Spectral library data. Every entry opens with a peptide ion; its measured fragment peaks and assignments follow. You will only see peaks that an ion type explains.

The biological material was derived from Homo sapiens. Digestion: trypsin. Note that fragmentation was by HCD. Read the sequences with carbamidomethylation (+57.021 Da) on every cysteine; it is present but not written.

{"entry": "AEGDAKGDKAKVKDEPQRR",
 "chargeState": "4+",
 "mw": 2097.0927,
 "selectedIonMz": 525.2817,
 "mass_to_charge": [102.055, 173.092, 201.087, 278.668, 343.188, 372.190, 452.273, 475.260, 507.518, 514.284, 552.315, 575.994, 613.844, 614.351, 633.344, 676.355, 677.899, 763.921],
 "height": [13, 65, 35, 11, 38, 9, 11, 21, 20, 17, 23, 35, 21, 21, 100, 48, 12, 25],
 "assignment": ["Imm-E", "a2", "b2", "y4^2", "y5^2", "int(GDAK)", "y11^3", "y17^4", "y18^4", "y8^2", "y14^3", "y15^3", "y10^2", "y10^2 13C", "y17^3", "y18^3", "y11^2", "y13^2"]}
Posterior probability: 99%

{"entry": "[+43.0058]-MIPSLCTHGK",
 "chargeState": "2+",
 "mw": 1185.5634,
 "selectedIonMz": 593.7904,
 "mass_to_charge": [104.053, 110.071, 129.102, 130.086, 147.059, 147.113, 157.097, 167.081, 175.053, 183.149, 185.092, 186.123, 195.087, 204.134, 211.144, 239.114, 280.166, 288.138, 298.176, 323.182, 341.193, 399.142, 441.219, 442.240, 450.224, 456.169, 458.205, 559.252, 602.271, 696.313, 715.355, 784.378, 802.388, 881.433, 899.442, 1012.524],
 "height": [19, 4, 14, 3, 33, 5, 7, 3, 100, 2, 9, 2, 2, 7, 3, 2, 4, 4, 2, 2, 18, 2, 4, 10, 36, 1, 3, 2, 15, 12, 16, 4, 37, 6, 70, 2],
 "assignment": ["Imm-M", "Imm-H", "y1-H2O", "y1-NH3", "a1", "y1", "int(PS-CO)", "int(PS-H2O)", "b1", "int(IP-CO)", "int(PS)", "y2-H2O", "int(HG)", "y2", "int(IP)", "int(TH)", "int(IPS-H2O)", "b2", "int(IPS)", "y3-H2O", "y3", "int(CTH)", "y8-H2O^2", "y4", "y8^2", "int(CTHG)", "int(PSLC)", "int(PSLCT)", "y5", "int(PSLCTH)", "y6", "y7-H2O", "y7", "y8-H2O", "y8", "y9"]}
Posterior probability: 99%

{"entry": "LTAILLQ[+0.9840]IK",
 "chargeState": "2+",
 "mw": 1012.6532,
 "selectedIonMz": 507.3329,
 "mass_to_charge": [129.103, 130.087, 145.098, 147.113, 157.133, 173.092, 185.129, 187.144, 197.128, 199.181, 215.139, 227.175, 243.134, 260.196, 268.165, 286.175, 298.213, 356.217, 371.229, 371.266, 381.250, 389.240, 399.260, 411.297, 469.303, 502.323, 512.344, 615.408, 625.422, 728.493, 799.528, 882.563, 900.578],
 "height": [7, 3, 2, 9, 14, 6, 11, 53, 42, 8, 32, 14, 7, 22, 31, 15, 16, 14, 9, 7, 3, 8, 10, 7, 10, 25, 7, 43, 2, 37, 100, 3, 38],
 "assignment": ["y1-H2O", "y1-NH3", "int(TA-CO)", "y1", "int(AI-CO)", "int(TA)", "int(AI)", "a2", "b2-H2O", "int(IL-CO)", "b2", "int(IL)", "int(LQ[+0.9840])", "y2", "b3-H2O", "b3", "int(AIL)", "int(LLQ[+0.9840])", "y3-H2O", "a4", "b4-H2O", "y3", "b4", "int(AILL)", "int(ILLQ[+0.9840])", "y4", "b5", "y5", "b6", "y6", "y7", "y8-H2O", "y8"]}
Posterior probability: 99%

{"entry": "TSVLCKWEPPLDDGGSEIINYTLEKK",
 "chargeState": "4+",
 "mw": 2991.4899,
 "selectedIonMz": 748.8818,
 "mass_to_charge": [129.102, 136.076, 147.113, 159.092, 161.093, 171.077, 187.144, 189.087, 215.140, 228.135, 270.146, 274.123, 275.209, 288.156, 289.134, 308.197, 326.172, 386.242, 402.217, 404.251, 423.224, 441.198, 517.334, 538.252, 604.256, 618.383, 781.449, 857.439, 875.446, 878.467, 895.492, 946.491, 995.013, 1004.489, 1008.575, 1121.661, 1250.700, 1451.776],
 "height": [74, 31, 26, 40, 60, 25, 13, 60, 24, 15, 83, 24, 53, 26, 35, 17, 24, 16, 13, 36, 27, 13, 28, 26, 18, 46, 37, 14, 37, 14, 100, 37, 57, 78, 79, 26, 14, 17],
 "assignment": ["y1-H2O", "Imm-Y", "y1", "Imm-W", "a2", "b2-H2O", "int(TL-CO)", "b2", "int(TL)", "int(IN)", "b3-H2O", "int(LC)", "y2", "b3", "int(CK)", "int(PPL)", "int(PLD)", "y3-H2O", "int(LCK)", "y3", "int(PPLD)", "int(PLDD)", "y4", "int(PPLDD)", "int(CKWE)", "y5", "y6", "b7-H2O", "b7", "y7-NH3", "y7", "y17^2", "y18^2", "b8", "y8", "y9", "y10", "y13"]}
Posterior probability: 99%